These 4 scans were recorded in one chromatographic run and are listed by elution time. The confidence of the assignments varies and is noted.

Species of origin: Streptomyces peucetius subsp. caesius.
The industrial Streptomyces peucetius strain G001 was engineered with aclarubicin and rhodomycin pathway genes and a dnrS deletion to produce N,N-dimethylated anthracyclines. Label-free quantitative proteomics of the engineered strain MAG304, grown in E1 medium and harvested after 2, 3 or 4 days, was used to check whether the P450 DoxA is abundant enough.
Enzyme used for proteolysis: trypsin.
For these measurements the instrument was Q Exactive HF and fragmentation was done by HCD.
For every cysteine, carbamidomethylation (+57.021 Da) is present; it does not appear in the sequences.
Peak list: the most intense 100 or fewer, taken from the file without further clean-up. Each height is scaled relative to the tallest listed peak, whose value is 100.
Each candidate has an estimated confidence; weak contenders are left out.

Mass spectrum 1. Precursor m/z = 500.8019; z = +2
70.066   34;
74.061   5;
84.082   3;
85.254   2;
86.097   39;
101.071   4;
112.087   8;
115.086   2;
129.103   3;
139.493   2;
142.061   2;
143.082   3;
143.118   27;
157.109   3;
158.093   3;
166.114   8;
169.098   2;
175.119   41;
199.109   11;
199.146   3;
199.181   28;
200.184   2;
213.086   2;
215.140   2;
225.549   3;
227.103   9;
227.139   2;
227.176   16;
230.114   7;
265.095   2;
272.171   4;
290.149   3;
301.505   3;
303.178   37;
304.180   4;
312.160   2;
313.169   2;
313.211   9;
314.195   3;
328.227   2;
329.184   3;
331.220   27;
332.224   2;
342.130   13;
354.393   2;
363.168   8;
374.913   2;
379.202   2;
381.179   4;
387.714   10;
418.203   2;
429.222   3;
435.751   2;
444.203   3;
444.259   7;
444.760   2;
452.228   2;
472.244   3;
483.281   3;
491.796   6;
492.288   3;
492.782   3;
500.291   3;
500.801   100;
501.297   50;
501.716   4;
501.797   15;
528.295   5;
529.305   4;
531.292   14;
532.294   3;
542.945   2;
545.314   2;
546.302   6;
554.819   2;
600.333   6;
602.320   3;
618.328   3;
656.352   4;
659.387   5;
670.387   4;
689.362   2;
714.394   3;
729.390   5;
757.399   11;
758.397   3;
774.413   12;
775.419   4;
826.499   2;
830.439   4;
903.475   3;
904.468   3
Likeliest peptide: LLTQVDRR - 0.85
PTMs: none
Calculated monoisotopic mass: 999.5825 Da
Bonds covered: 6 of 7
Observed mass: 999.589 Da
Assigned peaks: immonium T = 74.061, immonium L/I = 86.097, immonium Q = 101.071, immonium R-NH3 = 112.087, y1-H2O = 157.109, y1-NH3 = 158.093, y1 = 175.119, a2 = 199.181, a2 isotope = 200.184, int. LT = 215.140, b2 = 227.176, int. TQ = 230.114, y2-H2O = 313.211, y2-NH3 = 314.195, b3 = 328.227, int. TQV = 329.184, y2 = 331.220, y2 isotope = 332.224, y6-NH3²⁺ = 379.202, y6²⁺ = 387.714, y3-NH3 = 429.222, y7-NH3²⁺ = 435.751, y7²⁺ = 444.259, y7²⁺ isotope = 444.760, parent-H2O²⁺ = 491.796, parent-NH3²⁺ = 492.288, parent²⁺ = 500.801, y4-NH3 = 528.295, y4 = 545.314, y5-NH3 = 656.352, b6 = 670.387, y6-NH3 = 757.399, y6-NH3 isotope = 758.397, y6 = 774.413, y6 isotope = 775.419

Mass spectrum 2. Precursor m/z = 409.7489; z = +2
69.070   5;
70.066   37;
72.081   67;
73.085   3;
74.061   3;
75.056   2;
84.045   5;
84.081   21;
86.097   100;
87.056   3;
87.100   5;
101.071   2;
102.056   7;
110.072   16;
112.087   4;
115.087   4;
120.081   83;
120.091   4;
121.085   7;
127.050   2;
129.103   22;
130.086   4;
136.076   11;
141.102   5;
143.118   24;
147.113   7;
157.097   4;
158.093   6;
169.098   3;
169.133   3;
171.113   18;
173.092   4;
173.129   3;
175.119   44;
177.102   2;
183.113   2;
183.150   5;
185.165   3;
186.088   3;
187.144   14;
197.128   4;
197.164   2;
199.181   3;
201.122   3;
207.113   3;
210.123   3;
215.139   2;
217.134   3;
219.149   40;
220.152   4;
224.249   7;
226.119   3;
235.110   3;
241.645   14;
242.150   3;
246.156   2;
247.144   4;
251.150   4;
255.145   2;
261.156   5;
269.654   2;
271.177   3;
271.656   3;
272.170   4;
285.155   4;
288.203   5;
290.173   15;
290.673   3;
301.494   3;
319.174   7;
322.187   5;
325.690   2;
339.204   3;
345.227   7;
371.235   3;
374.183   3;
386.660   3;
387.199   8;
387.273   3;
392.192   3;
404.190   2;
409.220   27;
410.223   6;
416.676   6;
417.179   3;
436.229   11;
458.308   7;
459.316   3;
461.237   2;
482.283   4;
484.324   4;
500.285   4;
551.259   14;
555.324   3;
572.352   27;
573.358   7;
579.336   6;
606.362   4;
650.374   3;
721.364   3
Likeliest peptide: FVNAVLR - 0.65
Observed mass: 817.483 Da
Assigned peaks: immonium V = 72.081, immonium V isotope = 73.085, immonium L/I = 86.097, immonium N = 87.056, immonium L/I isotope = 87.100, immonium R-NH3 = 112.087, immonium F = 120.081, immonium F isotope = 121.085, int. AV-CO = 143.118, y1-NH3 = 158.093, int. AV = 171.113, y1 = 175.119, int. NA = 186.088, a2 = 219.149, a2 isotope = 220.152, b2 = 247.144, y2-NH3 = 271.177, int. VNA = 285.155, y2 = 288.203, y3 = 387.273, y4 = 458.308, y4 isotope = 459.316, y5-NH3 = 555.324, y5 = 572.352, y5 isotope = 573.358

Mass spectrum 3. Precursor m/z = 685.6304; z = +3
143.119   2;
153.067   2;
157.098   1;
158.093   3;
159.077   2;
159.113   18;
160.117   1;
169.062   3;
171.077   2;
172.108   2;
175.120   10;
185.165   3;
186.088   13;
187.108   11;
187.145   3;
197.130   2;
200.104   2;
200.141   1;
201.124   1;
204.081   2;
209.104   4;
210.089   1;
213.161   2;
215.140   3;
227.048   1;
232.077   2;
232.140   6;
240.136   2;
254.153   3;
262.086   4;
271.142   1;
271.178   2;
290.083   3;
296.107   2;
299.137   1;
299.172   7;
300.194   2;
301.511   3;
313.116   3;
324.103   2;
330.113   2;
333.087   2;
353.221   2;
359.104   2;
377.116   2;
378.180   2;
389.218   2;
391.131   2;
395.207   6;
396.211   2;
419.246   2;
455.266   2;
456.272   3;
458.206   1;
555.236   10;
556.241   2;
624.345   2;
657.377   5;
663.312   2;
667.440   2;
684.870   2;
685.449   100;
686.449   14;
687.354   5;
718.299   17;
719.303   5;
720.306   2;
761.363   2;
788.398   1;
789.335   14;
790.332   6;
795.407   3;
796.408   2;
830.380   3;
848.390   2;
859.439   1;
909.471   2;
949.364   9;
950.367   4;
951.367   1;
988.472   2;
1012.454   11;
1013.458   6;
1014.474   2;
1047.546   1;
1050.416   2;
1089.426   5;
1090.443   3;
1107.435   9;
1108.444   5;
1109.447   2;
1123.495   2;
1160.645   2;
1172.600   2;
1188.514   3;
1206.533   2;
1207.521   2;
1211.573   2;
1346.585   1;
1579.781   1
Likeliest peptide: no peptide assigned
Observed mass: 2053.869 Da

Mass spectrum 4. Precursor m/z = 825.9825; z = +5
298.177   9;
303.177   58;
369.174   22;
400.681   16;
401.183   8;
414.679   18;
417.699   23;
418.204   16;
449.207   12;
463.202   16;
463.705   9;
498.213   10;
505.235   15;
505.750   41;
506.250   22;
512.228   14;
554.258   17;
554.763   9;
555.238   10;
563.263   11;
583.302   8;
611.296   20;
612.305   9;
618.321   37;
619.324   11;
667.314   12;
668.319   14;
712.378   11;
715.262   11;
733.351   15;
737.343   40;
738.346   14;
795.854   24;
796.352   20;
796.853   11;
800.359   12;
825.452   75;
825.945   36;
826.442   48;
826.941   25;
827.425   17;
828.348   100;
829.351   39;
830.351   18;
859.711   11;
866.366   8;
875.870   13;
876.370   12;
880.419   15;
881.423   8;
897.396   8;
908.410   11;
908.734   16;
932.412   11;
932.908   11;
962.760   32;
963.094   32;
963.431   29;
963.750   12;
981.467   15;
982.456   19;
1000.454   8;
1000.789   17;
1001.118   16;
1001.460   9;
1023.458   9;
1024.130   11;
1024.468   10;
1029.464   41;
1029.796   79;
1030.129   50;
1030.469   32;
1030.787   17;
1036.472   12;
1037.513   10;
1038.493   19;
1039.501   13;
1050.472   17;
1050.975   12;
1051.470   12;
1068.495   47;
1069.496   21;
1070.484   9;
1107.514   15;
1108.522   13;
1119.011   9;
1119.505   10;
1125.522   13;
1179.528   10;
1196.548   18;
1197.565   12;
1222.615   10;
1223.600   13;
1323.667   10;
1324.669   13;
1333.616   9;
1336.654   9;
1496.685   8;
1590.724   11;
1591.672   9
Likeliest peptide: unassigned
Observed mass: 4124.876 Da